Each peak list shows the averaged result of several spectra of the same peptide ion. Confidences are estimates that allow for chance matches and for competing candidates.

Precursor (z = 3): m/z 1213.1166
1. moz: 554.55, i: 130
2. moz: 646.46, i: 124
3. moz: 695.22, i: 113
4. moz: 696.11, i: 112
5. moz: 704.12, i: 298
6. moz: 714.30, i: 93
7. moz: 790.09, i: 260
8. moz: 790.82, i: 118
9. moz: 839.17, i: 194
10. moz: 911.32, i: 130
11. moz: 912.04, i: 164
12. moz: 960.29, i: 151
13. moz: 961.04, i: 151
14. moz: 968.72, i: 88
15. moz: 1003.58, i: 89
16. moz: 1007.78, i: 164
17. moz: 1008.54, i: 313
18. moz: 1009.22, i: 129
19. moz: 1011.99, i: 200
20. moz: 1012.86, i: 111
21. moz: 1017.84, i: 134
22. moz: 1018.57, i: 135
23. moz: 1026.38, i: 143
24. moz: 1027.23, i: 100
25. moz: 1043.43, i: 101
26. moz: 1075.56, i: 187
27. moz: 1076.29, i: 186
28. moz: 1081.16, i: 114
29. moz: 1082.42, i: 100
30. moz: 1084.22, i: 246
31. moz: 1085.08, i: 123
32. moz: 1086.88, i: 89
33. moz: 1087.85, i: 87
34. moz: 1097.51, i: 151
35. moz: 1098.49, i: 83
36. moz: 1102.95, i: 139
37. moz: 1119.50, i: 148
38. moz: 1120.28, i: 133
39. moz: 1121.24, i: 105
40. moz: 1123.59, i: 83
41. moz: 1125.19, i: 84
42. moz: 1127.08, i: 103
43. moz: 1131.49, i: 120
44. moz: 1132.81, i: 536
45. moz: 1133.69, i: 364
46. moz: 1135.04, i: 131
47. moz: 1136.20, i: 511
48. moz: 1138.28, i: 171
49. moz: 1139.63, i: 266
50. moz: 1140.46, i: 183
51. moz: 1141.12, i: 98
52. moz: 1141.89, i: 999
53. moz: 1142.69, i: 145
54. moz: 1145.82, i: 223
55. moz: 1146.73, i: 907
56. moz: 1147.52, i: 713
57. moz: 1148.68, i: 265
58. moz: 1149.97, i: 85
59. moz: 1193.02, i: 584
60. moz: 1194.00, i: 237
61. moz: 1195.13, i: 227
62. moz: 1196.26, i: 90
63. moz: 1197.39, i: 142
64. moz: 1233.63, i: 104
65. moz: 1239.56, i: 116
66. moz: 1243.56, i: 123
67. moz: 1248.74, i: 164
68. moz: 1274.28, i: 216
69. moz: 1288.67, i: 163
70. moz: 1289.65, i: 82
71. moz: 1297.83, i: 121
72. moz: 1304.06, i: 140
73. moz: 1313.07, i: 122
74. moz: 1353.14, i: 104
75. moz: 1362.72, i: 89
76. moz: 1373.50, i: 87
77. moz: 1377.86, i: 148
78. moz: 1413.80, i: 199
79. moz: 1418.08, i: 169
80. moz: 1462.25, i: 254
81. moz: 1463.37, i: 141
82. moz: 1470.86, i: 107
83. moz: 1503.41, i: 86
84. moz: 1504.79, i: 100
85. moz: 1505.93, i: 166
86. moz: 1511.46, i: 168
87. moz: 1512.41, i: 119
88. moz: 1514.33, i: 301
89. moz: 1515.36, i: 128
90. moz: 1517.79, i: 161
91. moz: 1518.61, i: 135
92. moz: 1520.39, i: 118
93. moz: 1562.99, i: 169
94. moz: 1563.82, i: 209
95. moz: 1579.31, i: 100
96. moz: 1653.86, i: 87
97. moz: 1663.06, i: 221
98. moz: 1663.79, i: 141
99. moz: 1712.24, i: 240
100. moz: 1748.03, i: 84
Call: (+28.03)-DAPAESDAEEEAEDDDN(+0.98)EGDDSDNESK(+28.03)SEET(+79.97)K(+28.03), probability 40% / (+28.03)-DAPAESDAEEEAEDDDNEGDDSDN(+0.98)ES(+79.97)K(+28.03)SEETK(+28.03), probability 20% / (+28.03)-DAPAESDAEEEAEDDDNEGDDS(+79.97)DN(+0.98)ESK(+28.03)SEETK(+28.03), probability 15% / (+28.03)-DAPAESDAEEEAEDDDNEGDDSDN(+0.98)ESK(+28.03)SEET(+79.97)K(+28.03), probability 10%
Same sequence; the site is what is uncertain.
Taxon: Arabidopsis thaliana
Matched peaks for the leading candidate: b7 714.30 | y17^2+ 1018.57 | b10 1043.43 | y30^3+ 1141.89 | y21^2+ 1233.63 | b12 1243.56 | y23^2+ 1362.72 | y12 1504.79 | y26^2+ 1520.39 | y27^2+ 1563.82 | y29^2+ 1663.79 | y30^2+ 1712.24

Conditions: This one is from Arabidopsis thaliana. How were the ions fragmented? By CID. Fragment masses are of low resolution, good to about 0.5 m/z.